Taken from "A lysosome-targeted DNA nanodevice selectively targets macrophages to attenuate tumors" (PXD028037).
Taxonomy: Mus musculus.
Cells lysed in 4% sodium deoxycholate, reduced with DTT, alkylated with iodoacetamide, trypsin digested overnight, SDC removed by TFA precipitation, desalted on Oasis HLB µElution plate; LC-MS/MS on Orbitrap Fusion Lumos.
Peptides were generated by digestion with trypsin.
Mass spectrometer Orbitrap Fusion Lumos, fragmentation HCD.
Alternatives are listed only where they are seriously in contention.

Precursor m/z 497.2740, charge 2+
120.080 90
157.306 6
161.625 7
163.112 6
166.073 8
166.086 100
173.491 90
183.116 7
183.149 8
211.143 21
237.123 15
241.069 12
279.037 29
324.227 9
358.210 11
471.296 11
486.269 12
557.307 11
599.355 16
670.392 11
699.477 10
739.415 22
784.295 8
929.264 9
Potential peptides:
#1 LPLFQASAF 0.99
Modified residues: none; Monoisotopic mass: 992.5331 Da; Mass error: +0.3 ppm; Explained intensity: 64%; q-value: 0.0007; Peptide ends: one end was not made by the enzyme
Marked peaks: {"120.080": "immonium F", "166.086": "y1+", "183.149": "a2+", "211.143": "b2+", "237.123": "y2+", "324.227": "b3+", "358.210": "int PLF", "471.296": "b4+", "486.269": "int PLFQ", "557.307": "int PLFQA", "599.355": "b5+", "670.392": "b6+", "739.415": "b7-H2O+"}